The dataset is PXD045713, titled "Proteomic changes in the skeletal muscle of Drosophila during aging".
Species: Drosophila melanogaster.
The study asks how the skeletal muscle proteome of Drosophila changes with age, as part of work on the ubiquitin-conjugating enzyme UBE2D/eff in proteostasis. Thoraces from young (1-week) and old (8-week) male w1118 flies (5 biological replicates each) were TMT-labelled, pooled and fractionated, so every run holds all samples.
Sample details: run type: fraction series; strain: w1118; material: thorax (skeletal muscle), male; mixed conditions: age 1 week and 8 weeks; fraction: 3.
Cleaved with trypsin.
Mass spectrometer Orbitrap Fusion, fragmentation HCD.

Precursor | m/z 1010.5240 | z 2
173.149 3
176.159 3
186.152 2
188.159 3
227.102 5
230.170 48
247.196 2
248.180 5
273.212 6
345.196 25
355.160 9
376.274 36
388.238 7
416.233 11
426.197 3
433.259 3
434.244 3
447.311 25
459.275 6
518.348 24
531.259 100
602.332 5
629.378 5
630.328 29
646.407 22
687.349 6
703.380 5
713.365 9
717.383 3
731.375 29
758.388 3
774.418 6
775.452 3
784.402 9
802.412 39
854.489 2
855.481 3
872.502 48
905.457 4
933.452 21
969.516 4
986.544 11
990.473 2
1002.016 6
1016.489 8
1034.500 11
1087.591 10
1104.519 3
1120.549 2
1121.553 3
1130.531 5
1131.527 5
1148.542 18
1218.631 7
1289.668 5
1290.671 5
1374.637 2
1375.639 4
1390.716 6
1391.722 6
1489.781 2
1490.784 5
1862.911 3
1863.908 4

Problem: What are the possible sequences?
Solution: (tmt)-DADVTAMTNPEQAAK(tmt)
Certainty: 99%

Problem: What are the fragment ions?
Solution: [(531.259, "b3"), (872.502, "y6"), (230.170, "intact tag"), (802.412, "b6"), (376.274, "y1"), (630.328, "b4"), (731.375, "b5"), (447.311, "y2"), (345.196, "b1"), (518.348, "y3"), (646.407, "y4"), (933.452, "b7"), (1148.542, "b9"), (1034.500, "b8"), (416.233, "b2"), (986.544, "y7"), (1087.591, "y8"), (713.365, "b5-H2O"), (355.160, "int(PEQ)"), (784.402, "b6-H2O"), (1016.489, "b8-H2O"), (1218.631, "y9"), (388.238, "a2"), (1002.016, "prec-NH3++"), (687.349, "y11-NH3++"), (1391.722, "y11 isotope"), (1390.716, "y11"), (774.418, "a6"), (1290.671, "y10 isotope"), (1131.527, "b9-H2O isotope"), (1289.668, "y10"), (629.378, "y4-NH3"), (703.380, "a5"), (1130.531, "b9-H2O"), (602.332, "a4"), (227.102, "int(PE)"), (969.516, "y7-NH3"), (905.457, "a7"), (426.197, "int(PEQA)"), (1121.553, "a9 isotope"), (775.452, "y5"), (855.481, "y6-NH3"), (1120.549, "a9"), (1489.781, "y12"), (854.489, "y6-H2O"), (1374.637, "b11")]

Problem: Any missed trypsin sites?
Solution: Zero missed sites.

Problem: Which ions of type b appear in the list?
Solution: b1, b2, b3, b4, b5, b6, b7, b8, b9 and b11.